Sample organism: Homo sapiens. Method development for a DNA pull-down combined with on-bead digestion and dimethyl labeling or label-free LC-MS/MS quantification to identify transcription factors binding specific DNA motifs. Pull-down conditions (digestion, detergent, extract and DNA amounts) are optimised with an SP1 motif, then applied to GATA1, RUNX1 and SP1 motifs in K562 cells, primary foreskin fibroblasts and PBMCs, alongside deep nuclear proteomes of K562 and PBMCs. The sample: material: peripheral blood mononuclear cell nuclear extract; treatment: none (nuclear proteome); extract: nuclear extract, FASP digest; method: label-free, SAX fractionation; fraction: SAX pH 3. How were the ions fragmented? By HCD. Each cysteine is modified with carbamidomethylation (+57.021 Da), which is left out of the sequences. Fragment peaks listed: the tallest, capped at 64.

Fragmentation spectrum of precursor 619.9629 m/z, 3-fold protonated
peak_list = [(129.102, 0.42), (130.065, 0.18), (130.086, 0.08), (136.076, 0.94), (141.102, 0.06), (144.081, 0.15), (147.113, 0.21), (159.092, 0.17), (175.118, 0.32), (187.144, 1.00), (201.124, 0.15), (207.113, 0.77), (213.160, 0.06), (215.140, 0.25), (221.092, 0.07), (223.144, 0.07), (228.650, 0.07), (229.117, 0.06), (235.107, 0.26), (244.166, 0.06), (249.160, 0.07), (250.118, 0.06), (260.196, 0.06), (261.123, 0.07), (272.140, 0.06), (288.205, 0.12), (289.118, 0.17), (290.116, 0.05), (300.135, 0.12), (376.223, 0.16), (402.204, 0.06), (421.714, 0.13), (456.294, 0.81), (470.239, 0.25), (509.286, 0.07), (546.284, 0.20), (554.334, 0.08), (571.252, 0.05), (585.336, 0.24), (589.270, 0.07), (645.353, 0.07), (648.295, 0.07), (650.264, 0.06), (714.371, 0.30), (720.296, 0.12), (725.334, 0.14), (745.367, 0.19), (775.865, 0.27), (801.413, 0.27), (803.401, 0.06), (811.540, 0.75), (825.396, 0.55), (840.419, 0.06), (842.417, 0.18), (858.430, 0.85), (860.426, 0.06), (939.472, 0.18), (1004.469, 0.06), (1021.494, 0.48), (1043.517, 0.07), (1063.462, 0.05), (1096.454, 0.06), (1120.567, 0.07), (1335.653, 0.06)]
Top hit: SFVDASMVYGSEEPLAR 99%
Mods: none
Formula: C81H124N20O28S
Monoisotopic mass: 1856.8615 Da
Error: +2.9 ppm
Protein's organism: Homo sapiens
Labelled peaks:
136.076 → immonium Y
175.118 → y1
207.113 → a2
221.092 → YG internal
228.650 → y4++
235.107 → b2
290.116 → ASM internal
456.294 → y4
585.336 → y5
714.371 → y6
720.296 → b7-H2O
801.413 → y7
840.419 → y8-H2O
858.430 → y8
1004.469 → y9-NH3
1021.494 → y9
1120.567 → y10